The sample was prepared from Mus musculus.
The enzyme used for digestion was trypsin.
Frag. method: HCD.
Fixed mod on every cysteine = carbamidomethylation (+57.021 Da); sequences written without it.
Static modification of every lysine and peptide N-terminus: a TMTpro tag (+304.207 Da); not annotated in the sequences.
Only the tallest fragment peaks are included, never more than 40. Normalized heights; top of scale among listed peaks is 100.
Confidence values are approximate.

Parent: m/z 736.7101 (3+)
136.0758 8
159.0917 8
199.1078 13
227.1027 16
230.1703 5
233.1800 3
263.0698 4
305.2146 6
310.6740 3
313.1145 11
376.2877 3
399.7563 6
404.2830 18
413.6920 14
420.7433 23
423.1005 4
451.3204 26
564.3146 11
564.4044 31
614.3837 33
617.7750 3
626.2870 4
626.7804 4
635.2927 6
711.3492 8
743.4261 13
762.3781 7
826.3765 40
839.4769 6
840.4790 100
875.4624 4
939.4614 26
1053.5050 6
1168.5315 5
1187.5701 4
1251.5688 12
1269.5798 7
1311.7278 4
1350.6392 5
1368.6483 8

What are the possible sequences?
1. VCM(ox)DLNDTVPEYK 0.99

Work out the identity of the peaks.
136.0758  imm Y
199.1078  int(PE-28)
227.1027  int(PE)
263.0698  int(M(ox)D)
305.2146  whole tag
376.2877  a1
404.2830  b1
420.7433  y4^2
423.1005  int(CM(ox)D)
451.3204  y1
564.3146  b2
614.3837  y2
711.3492  b3
743.4261  y3
762.3781  b4-64
826.3765  b4
840.4790  y4
875.4624  b5-64
939.4614  b5
1053.5050  b6
1168.5315  b7
1251.5688  b8-18
1269.5798  b8
1350.6392  b9-18
1368.6483  b9

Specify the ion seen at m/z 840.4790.
m/z 840.4790 is identified as y4, representing the last 4 residues (PEYK), charge 1+.

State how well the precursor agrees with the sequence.
The expected m/z is 736.7106, making the error -0.7 ppm.

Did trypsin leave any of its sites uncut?
Missed sites: 0.

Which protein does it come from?
Guanine deaminase (Gda, Q9R111), residues 169 to 181; the same sequence is also encoded elsewhere (other genes: 1).